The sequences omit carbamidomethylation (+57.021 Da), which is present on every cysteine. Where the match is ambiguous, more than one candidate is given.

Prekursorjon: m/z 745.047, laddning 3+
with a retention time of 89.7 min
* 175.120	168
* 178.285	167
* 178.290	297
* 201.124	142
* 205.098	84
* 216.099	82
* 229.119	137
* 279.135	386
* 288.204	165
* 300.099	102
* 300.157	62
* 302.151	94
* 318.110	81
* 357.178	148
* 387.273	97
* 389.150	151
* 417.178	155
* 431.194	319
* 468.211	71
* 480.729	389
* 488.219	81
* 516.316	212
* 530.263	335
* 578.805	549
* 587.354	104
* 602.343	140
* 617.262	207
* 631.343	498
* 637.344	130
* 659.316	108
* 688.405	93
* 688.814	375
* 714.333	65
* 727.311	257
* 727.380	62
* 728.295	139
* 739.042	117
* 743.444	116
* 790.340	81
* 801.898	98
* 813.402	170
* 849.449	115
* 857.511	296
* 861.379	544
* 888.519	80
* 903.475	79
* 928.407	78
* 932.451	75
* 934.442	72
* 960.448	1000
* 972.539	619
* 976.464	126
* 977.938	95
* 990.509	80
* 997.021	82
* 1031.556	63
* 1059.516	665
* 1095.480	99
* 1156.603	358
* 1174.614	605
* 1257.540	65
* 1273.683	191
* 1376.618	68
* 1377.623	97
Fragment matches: {"y1": 175.120, "y2": 288.204, "y3": 387.273, "y4": 516.316, "y5": 631.343, "y7": 857.511, "y8": 972.539, "y9": 1174.614, "y10": 1273.683, "y10^2+": 637.344, "b6": 790.340, "b7": 861.379, "b7^2+": 431.194, "b8": 960.448, "b8^2+": 480.729, "b9": 1059.516, "b9^2+": 530.263, "b11": 1376.618, "b11^2+": 688.814, "b13^2+": 801.898, "y9-H2O": 1156.603, "y9-H2O^2+": 578.805, "a8": 932.451, "precursor-H2O^3+": 739.042, "int(VE-CO)": 201.124, "int(VE)": 229.119, "int(EAV)": 300.157, "int(VW[Oxidation])": 302.151, "int(W[Oxidation]D)": 318.110, "int(VW[Oxidation]D)": 417.178, "b11 iso1": 1377.623}
Candidates, best first: {"M[Oxidation]VEREEAVVW[Oxidation]DILDEVIR": "90%"}
Molecular formula: C97H157N25O33S | Explained intensity: 68% | Backbone bonds with an ion: 11 of 17 | From protein: DNA-directed RNA polymerase subunit beta' (rpoC, P0A8T8) | Measured neutral mass: 2232.119 Da

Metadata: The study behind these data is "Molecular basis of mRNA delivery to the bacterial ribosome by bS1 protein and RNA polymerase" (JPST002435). This one is from Escherichia coli. Sample conditions: fraction: peptide SEC fraction 9. Digestion: trypsin. The mass spectrometer used was Orbitrap Fusion Lumos, with HCD as the fragmentation method.